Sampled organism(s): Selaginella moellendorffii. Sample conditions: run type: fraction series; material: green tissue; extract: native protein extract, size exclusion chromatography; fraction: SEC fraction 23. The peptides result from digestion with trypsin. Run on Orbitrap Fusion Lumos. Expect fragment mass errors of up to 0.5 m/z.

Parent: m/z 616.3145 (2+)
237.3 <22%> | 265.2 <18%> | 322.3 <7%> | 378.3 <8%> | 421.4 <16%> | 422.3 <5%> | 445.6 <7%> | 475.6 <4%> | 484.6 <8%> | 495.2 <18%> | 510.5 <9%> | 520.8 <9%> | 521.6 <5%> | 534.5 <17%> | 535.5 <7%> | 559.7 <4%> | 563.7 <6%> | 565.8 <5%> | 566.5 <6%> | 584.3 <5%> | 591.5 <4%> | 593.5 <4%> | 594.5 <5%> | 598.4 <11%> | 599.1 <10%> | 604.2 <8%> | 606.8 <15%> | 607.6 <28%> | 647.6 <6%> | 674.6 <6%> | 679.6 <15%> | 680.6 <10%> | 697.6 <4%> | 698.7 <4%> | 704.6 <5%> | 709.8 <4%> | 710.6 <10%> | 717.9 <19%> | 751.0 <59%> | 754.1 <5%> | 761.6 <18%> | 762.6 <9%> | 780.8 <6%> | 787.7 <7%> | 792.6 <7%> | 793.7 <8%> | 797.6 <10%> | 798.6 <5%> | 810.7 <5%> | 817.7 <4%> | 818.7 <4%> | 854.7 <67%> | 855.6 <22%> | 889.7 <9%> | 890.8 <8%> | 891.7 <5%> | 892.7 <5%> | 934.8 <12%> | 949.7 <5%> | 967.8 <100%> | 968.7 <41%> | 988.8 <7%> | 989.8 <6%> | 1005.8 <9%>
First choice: TYLGSSLSEFK
Posterior probability: 99%
Modifications: none; Elemental formula: C56H86N12O19; Explained intensity: 45%; Backbone bonds with an ion: 5 of 10; Neutral mass: 1230.614 Da; Residues whose order the peaks leave open: T1-Y2, S6-L7, S8-K11
Matched peaks: 510.5 = y4, 710.6 = y6 +SL, 797.6 = y7 +S, 854.7 = y8 +G, 967.8 = y9 +L, 484.6 = y9++, 265.2 = b2 +TY, 378.3 = b3 +L, 949.7 = y9-H2O, 591.5 = b6-H2O, 704.6 = b7-H2O, 237.3 = a2, 607.6 = p-H2O++, 798.6 = y7 iso1, 855.6 = y8 iso1, 968.7 = y9 iso1